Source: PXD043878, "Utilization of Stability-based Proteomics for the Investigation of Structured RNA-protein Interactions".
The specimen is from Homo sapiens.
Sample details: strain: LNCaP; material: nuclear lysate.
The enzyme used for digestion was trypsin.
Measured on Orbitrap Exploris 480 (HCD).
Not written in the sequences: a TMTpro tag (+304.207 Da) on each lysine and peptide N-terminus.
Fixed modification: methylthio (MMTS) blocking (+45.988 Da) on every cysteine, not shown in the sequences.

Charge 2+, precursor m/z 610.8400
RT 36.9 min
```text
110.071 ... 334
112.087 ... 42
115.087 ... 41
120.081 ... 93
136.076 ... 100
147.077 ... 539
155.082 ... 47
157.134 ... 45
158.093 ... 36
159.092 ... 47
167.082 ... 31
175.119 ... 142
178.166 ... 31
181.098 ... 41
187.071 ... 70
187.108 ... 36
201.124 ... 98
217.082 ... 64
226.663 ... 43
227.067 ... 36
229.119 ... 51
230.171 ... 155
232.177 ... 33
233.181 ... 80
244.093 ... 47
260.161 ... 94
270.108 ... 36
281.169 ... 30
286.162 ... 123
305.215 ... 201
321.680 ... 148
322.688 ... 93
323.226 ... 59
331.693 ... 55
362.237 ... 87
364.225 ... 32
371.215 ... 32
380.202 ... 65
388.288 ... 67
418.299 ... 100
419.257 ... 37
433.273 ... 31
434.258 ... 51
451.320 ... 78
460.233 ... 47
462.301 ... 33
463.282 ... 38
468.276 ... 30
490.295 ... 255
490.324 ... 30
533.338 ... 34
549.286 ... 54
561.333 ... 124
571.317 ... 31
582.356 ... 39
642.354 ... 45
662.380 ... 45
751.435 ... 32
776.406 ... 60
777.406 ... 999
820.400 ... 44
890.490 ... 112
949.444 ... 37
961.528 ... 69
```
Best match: GQATDIAIQ
Est. probability: 0.99
Molecular formula: C46[13C]7H90N12[15N]2O18
Error: -6.4 ppm
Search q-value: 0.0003
Protein's organism: Homo sapiens
Neutral mass: 1219.665 Da
Peptide ends: one end was not made by the enzyme
Order not fixed by the main ion series: none
Fragment assignments: 147.077 is y1, 201.124 is int(DI-CO), 217.082 is int(TD), 229.119 is int(DI), 260.161 is y2, 305.215 is tag ion, 362.237 is b1, 462.301 is a2, 490.295 is b2, 533.338 is a3, 561.333 is b3, 662.380 is b4, 777.406 is b5, 890.490 is b6, 961.528 is b7